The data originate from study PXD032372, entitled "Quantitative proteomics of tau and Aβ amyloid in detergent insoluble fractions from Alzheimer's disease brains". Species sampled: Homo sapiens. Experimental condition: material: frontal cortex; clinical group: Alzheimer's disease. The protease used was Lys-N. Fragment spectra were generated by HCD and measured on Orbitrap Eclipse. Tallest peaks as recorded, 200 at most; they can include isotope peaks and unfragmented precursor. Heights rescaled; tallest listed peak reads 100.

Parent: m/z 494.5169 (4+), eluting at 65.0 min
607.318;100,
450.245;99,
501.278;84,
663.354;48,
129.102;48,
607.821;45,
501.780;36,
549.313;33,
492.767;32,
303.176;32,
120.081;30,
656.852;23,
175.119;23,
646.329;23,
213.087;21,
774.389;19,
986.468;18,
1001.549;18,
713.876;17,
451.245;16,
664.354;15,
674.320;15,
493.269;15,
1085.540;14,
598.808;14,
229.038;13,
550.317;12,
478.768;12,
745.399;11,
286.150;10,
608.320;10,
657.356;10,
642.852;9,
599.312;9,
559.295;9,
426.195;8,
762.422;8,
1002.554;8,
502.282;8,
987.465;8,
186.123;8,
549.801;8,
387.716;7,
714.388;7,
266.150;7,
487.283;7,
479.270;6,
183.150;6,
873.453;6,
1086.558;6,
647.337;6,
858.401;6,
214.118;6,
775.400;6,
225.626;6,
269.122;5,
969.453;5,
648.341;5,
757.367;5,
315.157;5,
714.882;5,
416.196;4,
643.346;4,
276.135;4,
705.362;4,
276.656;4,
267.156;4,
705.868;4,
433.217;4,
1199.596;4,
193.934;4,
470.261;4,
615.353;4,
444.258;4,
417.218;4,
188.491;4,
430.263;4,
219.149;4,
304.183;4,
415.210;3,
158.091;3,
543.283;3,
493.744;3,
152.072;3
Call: KVQFRDLNPDVNVFQR - 99%
Theoretical neutral mass: 1974.0435 Da
Matched intensity: 74%
Backbone bonds with an ion: 10 of 15
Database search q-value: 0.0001
From protein: V-type proton ATPase 116 kDa subunit a 1 (ATP6V0A1, Q93050)
Location: 34-49
Neutral mass: 1974.038 Da
Fragment annotation:
y1	175.12
y2	303.18
y3	450.25
y3^2+	225.63
y4	549.31
y5	663.35
y6	762.42
b6^2+	387.72
b7^2+	444.26
b8	1001.55
b8^2+	501.28
b9^2+	549.80
b10^2+	607.32
b11^2+	656.85
b12^2+	713.88
y1-NH3	158.09
y2-NH3	286.15
y3-NH3	433.22
y5-NH3	646.33
y6-NH3	745.40
b8-NH3^2+	492.77
b10-NH3^2+	598.81
b12-NH3^2+	705.36
int VN-CO	186.12
int PD	213.09
int VN	214.12
int QF	276.14
int NPDV	426.20
imm F	120.08
y3 isotope	451.25
b8-NH3^2+ isotope	493.27
b8^2+ isotope	501.78
b8^2+ 2nd isotope	502.28
y4 isotope	550.32
b10-NH3^2+ isotope	599.31
b10^2+ isotope	607.82
b10^2+ 2nd isotope	608.32
y5-NH3 isotope	647.34
b11^2+ isotope	657.36
y5 isotope	664.35
b12-NH3^2+ isotope	705.87
b8 isotope	1002.55